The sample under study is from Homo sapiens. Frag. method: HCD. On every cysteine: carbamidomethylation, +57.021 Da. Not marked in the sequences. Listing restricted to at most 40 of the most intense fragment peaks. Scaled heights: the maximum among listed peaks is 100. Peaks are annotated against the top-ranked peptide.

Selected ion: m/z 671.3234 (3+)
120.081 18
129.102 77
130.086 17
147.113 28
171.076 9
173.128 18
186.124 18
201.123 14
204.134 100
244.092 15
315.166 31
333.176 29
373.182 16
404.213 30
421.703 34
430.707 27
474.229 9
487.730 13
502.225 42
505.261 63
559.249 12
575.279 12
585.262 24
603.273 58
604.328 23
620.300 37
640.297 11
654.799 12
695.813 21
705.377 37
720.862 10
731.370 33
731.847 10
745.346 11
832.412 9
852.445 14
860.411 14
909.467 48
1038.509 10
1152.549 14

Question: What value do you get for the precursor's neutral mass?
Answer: The calculation (m/z − 1.00728) × 3 returns 2010.948 Da.

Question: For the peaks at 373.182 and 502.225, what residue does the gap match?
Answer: A residue mass of 129.043, that of glutamate (E), matches the observed gap of 129.043.

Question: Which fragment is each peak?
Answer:
120.081,imm(F)
129.102,y1-H2O
130.086,y1-NH3
147.113,y1
173.128,int. TV-CO
186.124,y2-H2O
201.123,int. TV
204.134,y2
244.092,int. EN
315.166,y3-H2O
333.176,y3
373.182,b3
404.213,y4
421.703,b7-H2O++
430.707,b7++
474.229,a4
487.730,b8++
502.225,b4
505.261,y5
575.279,a5
585.262,b5-H2O
603.273,b5
604.328,y6
695.813,b12-H2O++
705.377,y7
731.370,b6
745.346,b13-H2O++
832.412,a7
852.445,y8
860.411,b7
909.467,y9
1038.509,y10
1152.549,y11

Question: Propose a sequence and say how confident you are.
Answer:
1. RSEETKENEGFTVTAEGK (0.99)

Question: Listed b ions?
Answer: b3, b4, b5, b6, b7 and b8.

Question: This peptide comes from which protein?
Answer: Complement C3 (C3, P01024), residues 1320 to 1337.

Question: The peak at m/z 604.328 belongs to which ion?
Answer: m/z 604.328 is assigned as y6, that is, the last 6 residues (VTAEGK), charge 1+.